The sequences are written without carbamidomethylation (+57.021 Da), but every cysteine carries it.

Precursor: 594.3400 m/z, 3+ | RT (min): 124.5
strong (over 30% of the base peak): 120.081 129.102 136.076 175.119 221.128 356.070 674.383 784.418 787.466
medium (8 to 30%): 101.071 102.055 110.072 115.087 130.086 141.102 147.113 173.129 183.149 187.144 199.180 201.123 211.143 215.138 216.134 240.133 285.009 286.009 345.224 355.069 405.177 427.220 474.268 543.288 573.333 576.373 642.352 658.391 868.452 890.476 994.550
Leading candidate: AASKPTLDPIITVEGLR
Certainty: 90%
PTMs: none
Error: -6.3 ppm
Matched intensity: 31%
Backbone bonds with an ion: 7 of 16
Observed mass: 1779.998 Da
Residues whose order the peaks leave open: A1-D8, P9-I10, G15-L16
Explained peaks:
  102.055 imm E
  115.087 a2
  175.119 y1
  345.224 y3
  427.220 internal-PTLD
  474.268 y4
  573.333 y5
  674.383 y6
  784.418 b8
  787.466 y7
  994.550 b10

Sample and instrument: The sample comes from Homo sapiens. Sample details: strain: primary human umbilical vein endothelial cells (HUVEC); material: cells; extract: nuclear protein fraction; treatment: untreated control; method: Q Exactive, data-dependent label-free. Digested with trypsin. The experiment used HCD for fragmentation.